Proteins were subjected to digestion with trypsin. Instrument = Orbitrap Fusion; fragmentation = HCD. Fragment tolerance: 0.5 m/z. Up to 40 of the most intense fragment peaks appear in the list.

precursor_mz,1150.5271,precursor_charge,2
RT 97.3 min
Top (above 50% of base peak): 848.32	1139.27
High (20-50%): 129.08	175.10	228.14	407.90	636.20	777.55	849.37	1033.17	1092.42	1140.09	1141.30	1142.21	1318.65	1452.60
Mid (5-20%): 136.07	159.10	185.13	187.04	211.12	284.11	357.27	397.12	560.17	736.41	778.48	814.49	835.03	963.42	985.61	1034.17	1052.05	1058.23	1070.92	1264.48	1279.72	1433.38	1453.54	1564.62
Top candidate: WPLAHMMDLLEDPDFNEAR
ID confidence: almost certain, 99%
Also possible: none in contention
Molecular formula: C102H150N26O31S2; Calculated monoisotopic mass: 2299.0402 Da; Precursor mass error: -0.2 ppm; Bonds covered: 9 of 18; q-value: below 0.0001; Observed mass: 2299.040 Da; Residues whose order the peaks leave open: W1-P2, A4-M6, M7-D8, P13-D14, F15-A18
Fragment assignments:
- 175.10: y1
- 228.14: y2-H2O
- 284.11: b2
- 397.12: b3
- 636.20: y5
- 736.41: b6
- 848.32: y7
- 963.42: y8
- 1092.42: y9
- 1318.65: y11
- 1452.60: b12
- 1453.54: b12 M+1
- 1564.62: y13